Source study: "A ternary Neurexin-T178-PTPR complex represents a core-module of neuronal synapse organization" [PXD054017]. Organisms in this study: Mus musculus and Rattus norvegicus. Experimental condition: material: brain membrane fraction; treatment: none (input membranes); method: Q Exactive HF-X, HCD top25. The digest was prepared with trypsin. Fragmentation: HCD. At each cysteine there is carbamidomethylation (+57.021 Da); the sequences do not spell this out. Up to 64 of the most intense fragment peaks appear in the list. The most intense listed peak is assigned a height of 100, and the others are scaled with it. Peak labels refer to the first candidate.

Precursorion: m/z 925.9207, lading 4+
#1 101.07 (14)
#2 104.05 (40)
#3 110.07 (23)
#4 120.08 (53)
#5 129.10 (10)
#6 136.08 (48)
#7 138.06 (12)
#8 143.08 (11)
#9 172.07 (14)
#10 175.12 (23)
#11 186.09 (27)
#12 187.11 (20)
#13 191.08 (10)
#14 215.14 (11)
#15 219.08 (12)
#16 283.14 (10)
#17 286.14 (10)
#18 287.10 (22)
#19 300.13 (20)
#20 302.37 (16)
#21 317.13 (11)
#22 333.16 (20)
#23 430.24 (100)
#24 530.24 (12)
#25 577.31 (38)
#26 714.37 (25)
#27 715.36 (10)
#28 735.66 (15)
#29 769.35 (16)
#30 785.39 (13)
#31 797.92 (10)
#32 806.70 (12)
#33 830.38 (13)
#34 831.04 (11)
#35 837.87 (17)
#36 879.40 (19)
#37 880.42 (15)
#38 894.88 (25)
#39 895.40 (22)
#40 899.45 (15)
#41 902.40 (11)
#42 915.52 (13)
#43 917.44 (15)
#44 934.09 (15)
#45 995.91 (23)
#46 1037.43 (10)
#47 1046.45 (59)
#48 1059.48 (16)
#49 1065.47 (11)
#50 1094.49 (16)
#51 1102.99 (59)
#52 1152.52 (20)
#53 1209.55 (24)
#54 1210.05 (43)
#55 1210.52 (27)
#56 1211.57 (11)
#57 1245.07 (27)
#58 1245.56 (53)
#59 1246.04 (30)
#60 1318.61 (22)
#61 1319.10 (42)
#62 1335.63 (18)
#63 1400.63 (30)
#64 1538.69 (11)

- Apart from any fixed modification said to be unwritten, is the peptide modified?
  Negative.

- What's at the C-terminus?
  It is arginine (R).

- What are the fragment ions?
    175.12 y1
  430.24 y4
  577.31 y5
  714.37 y6
  785.39 y7
  899.45 y8
  1059.48 y9
  530.24 y9^2
  1335.63 y11
  769.35 y13^2
  837.87 y14^2
  894.88 y15^2
  995.91 y17^2
  1046.45 y18^2
  1102.99 y19^2
  735.66 y19^3
  1152.52 y20^2
  1209.55 y21^2
  806.70 y21^3
  1245.07 y22^2
  830.38 y22^3
  1318.61 y23^2
  879.40 y23^3
  187.11 b2
  902.40 b9
  1065.47 b10
  1037.43 y18-H2O^2
  1094.49 y19-NH3^2
  300.13 b3-H2O
  172.07 int. NG
  186.09 int. GQ
  191.08 int. SM-CO
  215.14 int. LT
  219.08 int. SM
  286.14 int. GDL
  287.10 int. NGD
  317.13 int. MGQ
  333.16 int. FAN
  101.07 imm Q
  104.05 imm M
  110.07 imm H
  120.08 imm F
  136.08 imm Y
  895.40 y15^2 M+1
  1210.05 y21^2 M+1
  1245.56 y22^2 M+1
  1246.04 y22^2 M+2
  1319.10 y23^2 M+1

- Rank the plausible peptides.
  VSMGQNGDLYFANVLTSDNHSDYICNAHFPGTR
Est. probability: 0.99
Also possible: none close

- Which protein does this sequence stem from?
  Neural cell adhesion molecule L1 (L1cam, P11627, Mus musculus), residues 184 to 216 (other genes whose proteins hold it: 2).

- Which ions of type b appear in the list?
  b2, b9 and b10.

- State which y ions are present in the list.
  y1, y4, y5, y6, y7, y8, y9, y11, y13, y14, y15, y17, y18, y19, y20, y21, y22 and y23.